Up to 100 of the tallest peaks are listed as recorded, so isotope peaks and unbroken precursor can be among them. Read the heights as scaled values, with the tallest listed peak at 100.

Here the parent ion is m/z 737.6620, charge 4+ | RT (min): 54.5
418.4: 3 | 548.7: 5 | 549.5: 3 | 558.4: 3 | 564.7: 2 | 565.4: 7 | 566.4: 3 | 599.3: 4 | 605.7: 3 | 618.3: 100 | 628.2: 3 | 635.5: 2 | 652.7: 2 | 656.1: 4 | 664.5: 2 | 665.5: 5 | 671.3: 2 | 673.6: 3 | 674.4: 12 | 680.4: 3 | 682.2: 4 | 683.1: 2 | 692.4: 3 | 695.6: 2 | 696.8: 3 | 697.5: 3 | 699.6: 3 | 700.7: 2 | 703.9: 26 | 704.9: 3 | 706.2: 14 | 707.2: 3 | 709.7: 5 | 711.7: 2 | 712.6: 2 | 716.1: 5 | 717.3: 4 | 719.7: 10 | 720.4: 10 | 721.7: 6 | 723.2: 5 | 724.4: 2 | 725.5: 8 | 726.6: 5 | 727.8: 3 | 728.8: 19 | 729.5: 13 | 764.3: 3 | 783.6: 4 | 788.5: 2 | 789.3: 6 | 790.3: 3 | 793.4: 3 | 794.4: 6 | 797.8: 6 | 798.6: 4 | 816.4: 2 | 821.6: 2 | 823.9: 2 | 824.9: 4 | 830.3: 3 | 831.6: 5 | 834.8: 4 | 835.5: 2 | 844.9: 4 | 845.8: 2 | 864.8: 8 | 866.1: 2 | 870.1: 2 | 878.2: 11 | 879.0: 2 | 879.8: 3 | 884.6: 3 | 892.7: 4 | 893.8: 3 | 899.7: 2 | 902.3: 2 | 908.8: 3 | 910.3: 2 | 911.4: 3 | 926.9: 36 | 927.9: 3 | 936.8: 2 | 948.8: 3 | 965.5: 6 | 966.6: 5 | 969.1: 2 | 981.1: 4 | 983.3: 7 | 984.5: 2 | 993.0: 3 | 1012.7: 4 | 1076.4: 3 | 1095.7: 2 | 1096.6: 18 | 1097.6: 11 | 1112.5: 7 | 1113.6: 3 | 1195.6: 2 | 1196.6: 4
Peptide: GSIVVQN(deam)GQVLPPAPPPKLDAAPAAAAAPTK (prob. 60%) or something else (prob. 40%)
Observed mass: 2946.619 Da
Peak identities:
- 558.4: y(6)
- 878.2: y(19)(2+)
- 926.9: y(20)(2+)
- 618.3: y(20)(3+)
- 1096.6: b(11) or y(23)(2+)

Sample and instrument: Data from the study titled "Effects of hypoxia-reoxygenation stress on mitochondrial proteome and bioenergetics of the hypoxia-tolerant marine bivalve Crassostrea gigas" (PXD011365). Sampled organism(s): Magallana gigas. Conditions of this sample: material: gill mitochondria. Proteolytic enzyme: trypsin. The peptide ions were fragmented by CID. The fragment scans are low resolution (about ±0.5 m/z).